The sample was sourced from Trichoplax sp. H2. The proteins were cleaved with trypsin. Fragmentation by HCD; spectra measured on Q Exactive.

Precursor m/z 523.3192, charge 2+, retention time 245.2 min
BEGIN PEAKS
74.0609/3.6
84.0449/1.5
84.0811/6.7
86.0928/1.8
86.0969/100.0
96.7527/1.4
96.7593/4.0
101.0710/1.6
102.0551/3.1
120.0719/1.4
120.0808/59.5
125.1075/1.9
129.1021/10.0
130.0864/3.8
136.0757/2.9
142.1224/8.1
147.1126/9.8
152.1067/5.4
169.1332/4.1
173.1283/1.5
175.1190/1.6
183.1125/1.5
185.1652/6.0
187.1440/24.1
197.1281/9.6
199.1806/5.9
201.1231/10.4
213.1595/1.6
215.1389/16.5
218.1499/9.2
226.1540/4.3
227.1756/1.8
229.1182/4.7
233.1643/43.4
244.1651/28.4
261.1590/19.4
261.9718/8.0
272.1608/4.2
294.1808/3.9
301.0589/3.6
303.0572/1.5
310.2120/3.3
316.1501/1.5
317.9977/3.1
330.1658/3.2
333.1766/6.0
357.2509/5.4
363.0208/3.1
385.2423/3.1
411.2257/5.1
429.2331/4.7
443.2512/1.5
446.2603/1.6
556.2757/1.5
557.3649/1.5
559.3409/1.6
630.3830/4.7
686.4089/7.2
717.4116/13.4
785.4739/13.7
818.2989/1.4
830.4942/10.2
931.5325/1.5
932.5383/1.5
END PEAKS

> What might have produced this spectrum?
FLVESIIPK
Est. probability: 0.95

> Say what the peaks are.
147.1126 y1; 244.1651 y2; 357.2509 y3; 557.3649 y5; 686.4089 y6; 785.4739 y7; 261.1590 b2; 129.1021 y1-H2O; 130.0864 y1-NH3; 226.1540 y2-H2O; 233.1643 a2; 173.1283 internal SI-CO; 183.1125 internal SI-H2O; 185.1652 internal LV-CO; 199.1806 internal II-CO; 201.1231 internal SI; 213.1595 internal LV; 227.1756 internal II; 229.1182 internal VE; 316.1501 internal VES; 330.1658 internal ESI; 429.2331 internal LVES; 443.2512 internal ESII; 84.0449 imm E-H2O; 84.0811 imm K-NH3; 86.0969 imm L/I; 102.0551 imm E; 120.0808 imm F
Another precursor seems to contribute: LTLSALIDAK/2 at m/z 522.82, with 215.1389 b2; 218.1499 y2; 333.1766 y3; 446.2603 y4; 559.3409 y5; 630.3830 y6; 717.4116 y7; 830.4942 y8